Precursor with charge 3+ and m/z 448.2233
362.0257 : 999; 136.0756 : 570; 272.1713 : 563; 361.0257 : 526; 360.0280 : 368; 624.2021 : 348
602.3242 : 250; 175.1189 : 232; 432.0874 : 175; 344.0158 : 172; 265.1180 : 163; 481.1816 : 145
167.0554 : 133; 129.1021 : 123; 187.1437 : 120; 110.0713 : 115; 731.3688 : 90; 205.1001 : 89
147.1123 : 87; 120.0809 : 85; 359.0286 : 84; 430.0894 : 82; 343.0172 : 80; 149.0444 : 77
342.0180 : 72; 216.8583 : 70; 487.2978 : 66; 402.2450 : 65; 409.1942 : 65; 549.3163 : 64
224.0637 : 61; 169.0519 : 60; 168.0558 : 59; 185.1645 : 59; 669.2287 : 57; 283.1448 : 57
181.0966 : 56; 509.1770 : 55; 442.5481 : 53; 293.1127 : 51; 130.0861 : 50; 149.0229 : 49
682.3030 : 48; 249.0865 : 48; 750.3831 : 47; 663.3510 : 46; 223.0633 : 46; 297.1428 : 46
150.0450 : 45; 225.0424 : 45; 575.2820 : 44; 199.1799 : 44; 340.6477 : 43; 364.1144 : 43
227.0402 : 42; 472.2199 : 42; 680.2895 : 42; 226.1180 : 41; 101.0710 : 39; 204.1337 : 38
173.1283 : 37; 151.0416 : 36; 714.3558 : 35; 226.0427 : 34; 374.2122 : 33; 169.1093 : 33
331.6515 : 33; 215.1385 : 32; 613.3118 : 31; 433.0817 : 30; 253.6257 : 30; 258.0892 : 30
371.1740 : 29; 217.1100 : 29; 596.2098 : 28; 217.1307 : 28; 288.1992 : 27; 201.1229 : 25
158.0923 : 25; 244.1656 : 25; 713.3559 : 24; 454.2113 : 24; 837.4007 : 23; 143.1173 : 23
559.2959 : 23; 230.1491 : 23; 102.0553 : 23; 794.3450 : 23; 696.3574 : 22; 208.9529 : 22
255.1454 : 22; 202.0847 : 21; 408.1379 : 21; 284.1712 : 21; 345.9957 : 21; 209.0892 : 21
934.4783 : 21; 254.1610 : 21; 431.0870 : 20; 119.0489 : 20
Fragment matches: 110.07 (imm. H), 120.08 (imm. F), 158.09 (y1-NH3), 175.12 (y1), 205.10 (b3^2), 253.63 (b4^2), 288.20 (y2), 297.14 (b5^2), 331.65 (b6-H2O^2), 402.25 (y3), 409.19 (b3), 442.55 (parent-NH3^3), 549.32 (y4), 663.35 (y5), 750.38 (y6), 794.35 (b7), 934.48 (y8)
Leading candidate: HRDPSSNFNLR
Confidence: probable, 90%
Error: -4.3 ppm; Share of listed intensity explained: 12%; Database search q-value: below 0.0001; Protein match: Calpain-13 (Capn13, Q3UW68); Residues: 476-486; Observed mass: 1341.648 Da

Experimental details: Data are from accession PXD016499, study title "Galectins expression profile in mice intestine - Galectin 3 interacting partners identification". Species of origin: Mus musculus. Recorded for this sample: strain: C57BL/6; material: jejunum enterocytes. The proteins underwent trypsin digestion. Fragmentation used: HCD.